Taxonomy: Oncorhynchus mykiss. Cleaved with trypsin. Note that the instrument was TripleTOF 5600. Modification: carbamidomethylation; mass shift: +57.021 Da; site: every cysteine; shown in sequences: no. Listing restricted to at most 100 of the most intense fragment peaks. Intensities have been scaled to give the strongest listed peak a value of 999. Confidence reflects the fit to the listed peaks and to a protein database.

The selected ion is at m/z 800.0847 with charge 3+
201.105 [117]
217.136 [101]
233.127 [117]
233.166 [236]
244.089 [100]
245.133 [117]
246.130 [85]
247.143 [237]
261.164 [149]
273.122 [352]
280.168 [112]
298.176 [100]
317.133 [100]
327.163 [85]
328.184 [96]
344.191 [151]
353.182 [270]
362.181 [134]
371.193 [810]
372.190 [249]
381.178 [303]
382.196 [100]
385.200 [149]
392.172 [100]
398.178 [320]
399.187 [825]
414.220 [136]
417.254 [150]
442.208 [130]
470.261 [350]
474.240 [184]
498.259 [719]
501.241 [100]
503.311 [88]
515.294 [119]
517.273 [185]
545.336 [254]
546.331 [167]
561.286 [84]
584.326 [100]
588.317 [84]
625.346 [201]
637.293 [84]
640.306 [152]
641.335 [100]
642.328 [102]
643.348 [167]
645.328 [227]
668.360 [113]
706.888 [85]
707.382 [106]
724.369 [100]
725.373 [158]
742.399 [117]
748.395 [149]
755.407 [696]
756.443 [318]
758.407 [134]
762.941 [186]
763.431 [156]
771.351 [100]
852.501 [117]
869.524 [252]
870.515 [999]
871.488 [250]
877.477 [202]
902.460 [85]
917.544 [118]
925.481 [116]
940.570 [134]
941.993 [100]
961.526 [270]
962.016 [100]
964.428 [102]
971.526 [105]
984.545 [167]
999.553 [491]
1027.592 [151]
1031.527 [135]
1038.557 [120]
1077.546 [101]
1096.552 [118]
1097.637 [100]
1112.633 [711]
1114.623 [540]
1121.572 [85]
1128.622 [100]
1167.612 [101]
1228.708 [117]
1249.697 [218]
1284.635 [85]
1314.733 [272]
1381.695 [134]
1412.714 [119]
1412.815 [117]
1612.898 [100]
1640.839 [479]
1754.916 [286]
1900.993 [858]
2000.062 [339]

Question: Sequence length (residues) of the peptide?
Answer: Number of residues: 20.

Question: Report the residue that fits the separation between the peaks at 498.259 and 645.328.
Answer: With a residue mass of 147.068, phenylalanine (F) matches the gap of 147.069.

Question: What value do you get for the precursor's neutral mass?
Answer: That works out to 2397.232 Da: (m/z − 1.00728) × 3.

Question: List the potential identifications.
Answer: [-17.0265]-QSSLVFIMPYHLEPLDRLEK
Conf.: 99%
Also possible: none

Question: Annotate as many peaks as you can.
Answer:
- a4+, 371.19
- b4-H2O+, 381.18
- b4+, 399.19
- a5+, 470.26
- b5+, 498.26
- y4+, 545.34
- y10++, 625.35
- internal PYHLE, 640.31
- y5-NH3+, 643.35
- b6+, 645.33
- y11++, 706.89
- y12++, 755.41
- b7+, 758.41
- y7-H2O+, 852.50
- y7+, 870.52
- y14++, 877.48
- y15-H2O++, 941.99
- y8+, 999.55
- y9+, 1112.63
- y10+, 1249.70
- b12-H2O+, 1381.70
- y13+, 1640.84
- y15+, 1900.99
- y16+, 2000.06